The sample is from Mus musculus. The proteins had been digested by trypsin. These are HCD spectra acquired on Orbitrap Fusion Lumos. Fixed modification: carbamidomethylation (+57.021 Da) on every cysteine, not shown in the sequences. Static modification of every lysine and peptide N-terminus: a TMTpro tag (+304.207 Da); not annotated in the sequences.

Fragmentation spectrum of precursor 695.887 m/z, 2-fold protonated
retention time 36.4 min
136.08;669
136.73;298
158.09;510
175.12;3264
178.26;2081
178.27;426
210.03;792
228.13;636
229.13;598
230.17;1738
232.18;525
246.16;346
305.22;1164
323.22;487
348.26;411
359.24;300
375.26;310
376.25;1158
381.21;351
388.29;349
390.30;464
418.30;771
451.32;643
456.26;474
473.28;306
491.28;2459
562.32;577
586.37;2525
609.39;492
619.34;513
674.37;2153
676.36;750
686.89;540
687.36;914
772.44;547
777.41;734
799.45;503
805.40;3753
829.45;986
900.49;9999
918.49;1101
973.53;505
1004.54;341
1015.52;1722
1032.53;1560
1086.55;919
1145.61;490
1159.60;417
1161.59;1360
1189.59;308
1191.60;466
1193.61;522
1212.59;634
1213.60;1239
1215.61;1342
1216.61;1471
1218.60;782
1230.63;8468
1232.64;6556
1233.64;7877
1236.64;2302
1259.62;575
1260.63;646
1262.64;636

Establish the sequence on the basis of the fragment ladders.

The neutral mass calculated from the precursor m/z 695.887 and charge 2+ is 1389.759 Da.

y series read C-terminus first; origin at water plus a proton (19.018):
y1 175.12: +156.10 = R
y2 246.16: +71.04 = A
y3 359.24: +113.08 = L/I
y4 473.28: +114.04 = N
y5 586.37: +113.09 = L/I
y? 829.45: +243.08 = perhaps D + Q, or E + N (order unknown)
y? 900.49: +71.04 = A
y? 1015.52: +115.03 = D
From the final y ion to the whole peptide (MH+): 375.25 = A with the terminal +304.21

b series, N-terminal end first, starting from the mass of a proton (1.007):
b1 376.25: +375.24 = A with the terminal +304.21
b2 491.28: +115.03 = D
b3 562.32: +71.04 = A
b4 619.34: +57.02 = G
b5 676.36: +57.02 = G
b6 805.40: +129.04 = E
b7 918.49: +113.09 = L/I
b8 1032.53: +114.04 = N
b9 1145.61: +113.08 = L/I
From the last b ion to the whole peptide (MH+ - H2O): 227.15 = perhaps A + R, or L/I + N, or Q + V (order unknown)

We match the spectrum to ADAGGELNLAR, calculated mass 1389.754 Da. Note that the steps do not separate L from I.

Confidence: 0.99
Fragment assignments: y1 = 175.12, y2 = 246.16, y3 = 359.24, y4 = 473.28, y5 = 586.37, y8 = 829.45, y9 = 900.49, y10 = 1015.52, b1 = 376.25, b2 = 491.28, b3 = 562.32, b4 = 619.34, b5 = 676.36, b6 = 805.40, b7 = 918.49, b8 = 1032.53, b9 = 1145.61, y1-NH3 = 158.09, y2-NH3 = 229.13, y4-NH3 = 456.26, a1 = 348.26, a6 = 777.41, a8 = 1004.54, tag ion = 305.22